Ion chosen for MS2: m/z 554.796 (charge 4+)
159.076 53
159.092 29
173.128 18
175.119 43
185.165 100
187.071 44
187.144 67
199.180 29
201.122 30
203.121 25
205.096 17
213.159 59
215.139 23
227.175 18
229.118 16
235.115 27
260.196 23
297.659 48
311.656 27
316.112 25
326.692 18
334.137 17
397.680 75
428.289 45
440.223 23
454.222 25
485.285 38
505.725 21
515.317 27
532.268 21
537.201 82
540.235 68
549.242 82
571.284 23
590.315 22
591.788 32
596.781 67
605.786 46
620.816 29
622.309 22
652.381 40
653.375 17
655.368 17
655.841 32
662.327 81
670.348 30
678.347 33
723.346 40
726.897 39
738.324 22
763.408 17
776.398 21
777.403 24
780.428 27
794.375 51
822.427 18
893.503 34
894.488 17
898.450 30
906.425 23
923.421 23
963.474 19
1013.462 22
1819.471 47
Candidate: AAERGHGDICSLLLQHSPALK
Est. probability: 99%
Molecular formula: C95H158N30O29S
Calculated mass: 2215.1532 Da
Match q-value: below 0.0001
Residues whose order the peaks leave open: A1-H6, G7-D8, P18-A19, L20-K21
Ion assignments: 260.196: y(2), 311.656: b(6)^2+, 326.692: y(6)^2+, 397.680: b(8)^2+, 428.289: y(4), 454.222: b(9)^2+, 505.725: b(10)^2+, 515.317: y(5), 540.235: b(11)-18^2+, 549.242: b(11)^2+, 596.781: b(12)-18^2+, 605.786: b(12)^2+, 622.309: b(6), 652.381: y(6), 655.368: y(12)^2+, 662.327: b(13)^2+, 763.408: y(7)-17, 780.428: y(7)

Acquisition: The biological material was derived from Homo sapiens. Recorded for this sample: strain: HEK293; material: cell lysate; extract: GFP-Trap affinity pull-down. Protease for the digest: trypsin. Fragmentation was carried out by HCD, with Q Exactive HF-X as the instrument.